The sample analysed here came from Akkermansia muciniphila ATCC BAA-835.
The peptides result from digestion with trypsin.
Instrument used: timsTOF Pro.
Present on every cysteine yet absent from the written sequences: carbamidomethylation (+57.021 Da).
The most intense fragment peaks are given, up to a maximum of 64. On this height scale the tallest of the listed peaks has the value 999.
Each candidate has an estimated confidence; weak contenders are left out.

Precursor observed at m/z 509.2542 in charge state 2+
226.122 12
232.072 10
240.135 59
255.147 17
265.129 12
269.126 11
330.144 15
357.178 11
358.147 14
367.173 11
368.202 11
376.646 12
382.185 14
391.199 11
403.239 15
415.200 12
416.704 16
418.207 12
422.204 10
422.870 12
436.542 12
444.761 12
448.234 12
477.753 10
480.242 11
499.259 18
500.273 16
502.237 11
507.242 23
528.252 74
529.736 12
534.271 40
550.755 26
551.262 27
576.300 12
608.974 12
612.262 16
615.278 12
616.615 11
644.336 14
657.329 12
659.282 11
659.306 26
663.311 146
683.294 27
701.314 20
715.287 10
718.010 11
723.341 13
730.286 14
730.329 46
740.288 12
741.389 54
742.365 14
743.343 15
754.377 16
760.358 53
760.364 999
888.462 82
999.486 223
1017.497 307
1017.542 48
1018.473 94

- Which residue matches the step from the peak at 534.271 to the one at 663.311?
  The residue matching the gap of 129.040 is glutamate (E), residue mass 129.043.

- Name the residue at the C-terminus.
  R, arginine.

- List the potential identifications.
  EKPEMVER
How sure: 0.99

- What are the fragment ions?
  {"b2-H2O": 240.14, "b7++": 422.20, "y4": 534.27, "b5": 615.28, "y5": 663.31, "y6-H2O": 742.37, "y6-NH3": 743.34, "y6": 760.36, "y7": 888.46, "p": 1017.50}

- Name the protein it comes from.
  GTPase HflX (hflX, B2UPE7), residues 6 to 13.